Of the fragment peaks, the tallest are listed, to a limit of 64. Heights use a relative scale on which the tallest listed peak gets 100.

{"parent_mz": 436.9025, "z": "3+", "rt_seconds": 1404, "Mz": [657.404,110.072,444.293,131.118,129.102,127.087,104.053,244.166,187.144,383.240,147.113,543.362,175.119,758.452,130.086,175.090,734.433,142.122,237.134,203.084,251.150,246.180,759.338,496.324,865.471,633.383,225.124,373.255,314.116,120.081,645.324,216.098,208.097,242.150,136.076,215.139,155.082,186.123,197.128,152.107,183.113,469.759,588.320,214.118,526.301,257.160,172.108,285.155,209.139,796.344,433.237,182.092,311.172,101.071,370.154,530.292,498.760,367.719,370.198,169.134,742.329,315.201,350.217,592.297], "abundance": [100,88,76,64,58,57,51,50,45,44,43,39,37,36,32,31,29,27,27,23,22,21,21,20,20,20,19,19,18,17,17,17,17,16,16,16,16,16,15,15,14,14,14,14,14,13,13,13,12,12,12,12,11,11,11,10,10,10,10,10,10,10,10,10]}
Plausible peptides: {"LQAMMTHLHVK": 0.99}
Modified residues: none
Molecular formula: C57H97N17O14S2
Precursor error: +1.1 ppm
Share of listed intensity explained: 34%
From protein: Forkhead box protein P1 (FOXP1, Q9H334)
Position in protein: 362-372
Species: Homo sapiens
Observed mass: 1307.686 Da
Fragment ions: 147.113 -> y1 | 246.180 -> y2 | 383.240 -> y3 | 496.324 -> y4 | 633.383 -> y5 | 734.433 -> y6 | 367.719 -> y6++ | 865.471 -> y7 | 433.237 -> y7++ | 498.760 -> y8++ | 242.150 -> b2 | 129.102 -> y1-H2O | 130.086 -> y1-NH3 | 225.124 -> b2-NH3 | 796.344 -> b7-NH3 | 350.217 -> internal-LHV | 370.154 -> internal-MTH | 101.071 -> immonium Q | 104.053 -> immonium M | 110.072 -> immonium H

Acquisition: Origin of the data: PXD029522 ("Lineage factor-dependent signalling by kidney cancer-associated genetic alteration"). Taxon: Homo sapiens. Sample conditions: material: cells; health: clear cell renal cell carcinoma; treatment: anti-PAX8 pull-down. The sample was digested using trypsin. The instrument in this experiment was Q Exactive; ions were fragmented by HCD.